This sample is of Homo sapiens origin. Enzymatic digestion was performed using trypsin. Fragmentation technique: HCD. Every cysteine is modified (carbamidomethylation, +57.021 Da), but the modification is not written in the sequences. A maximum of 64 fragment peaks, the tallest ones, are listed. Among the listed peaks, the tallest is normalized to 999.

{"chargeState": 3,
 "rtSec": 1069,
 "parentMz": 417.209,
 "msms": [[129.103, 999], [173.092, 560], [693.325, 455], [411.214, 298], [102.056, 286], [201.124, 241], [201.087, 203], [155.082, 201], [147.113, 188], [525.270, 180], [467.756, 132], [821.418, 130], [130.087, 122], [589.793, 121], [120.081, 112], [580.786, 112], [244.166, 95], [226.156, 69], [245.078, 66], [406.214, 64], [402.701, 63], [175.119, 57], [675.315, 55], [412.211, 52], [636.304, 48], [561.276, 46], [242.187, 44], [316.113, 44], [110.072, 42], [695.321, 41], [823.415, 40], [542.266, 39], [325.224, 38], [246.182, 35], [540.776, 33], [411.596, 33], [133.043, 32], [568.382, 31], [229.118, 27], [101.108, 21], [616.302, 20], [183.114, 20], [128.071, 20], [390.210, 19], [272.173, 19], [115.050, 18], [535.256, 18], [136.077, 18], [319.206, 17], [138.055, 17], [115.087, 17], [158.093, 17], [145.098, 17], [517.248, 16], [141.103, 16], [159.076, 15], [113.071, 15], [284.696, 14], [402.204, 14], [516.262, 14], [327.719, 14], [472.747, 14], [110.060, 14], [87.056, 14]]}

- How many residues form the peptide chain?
  Peptide length = 11 residues.

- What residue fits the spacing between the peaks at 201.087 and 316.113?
  Here the gap is 115.026, a match for aspartate (D) with its residue mass of 115.027.

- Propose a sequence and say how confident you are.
  AEDIKGTECVK, almost certain, 99%

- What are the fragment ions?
  129.10 = y1-18; 173.09 = a2; 693.33 = y6; 411.21 = y7(2+); 102.06 = imm(E); 201.12 = int DI-28; 201.09 = b2; 147.11 = y1; 525.27 = y9(2+); 467.76 = y8(2+); 821.42 = y7; 130.09 = y1-17; 589.79 = y10(2+); 580.79 = y10-18(2+); 245.08 = int ED; 406.21 = y3; 402.70 = y7-17(2+); 675.32 = y6-18; 636.30 = y5; 242.19 = int IK; 316.11 = b3; 246.18 = y2; 133.04 = imm(C(cam)); 229.12 = int DI; 101.11 = imm(K); 535.26 = y4; 517.25 = y4-18; 159.08 = int GT; 516.26 = y9-18(2+)

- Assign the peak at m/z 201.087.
  Assignment for m/z 201.087: b2, i.e. the first 2 residues (AE), charge 1+.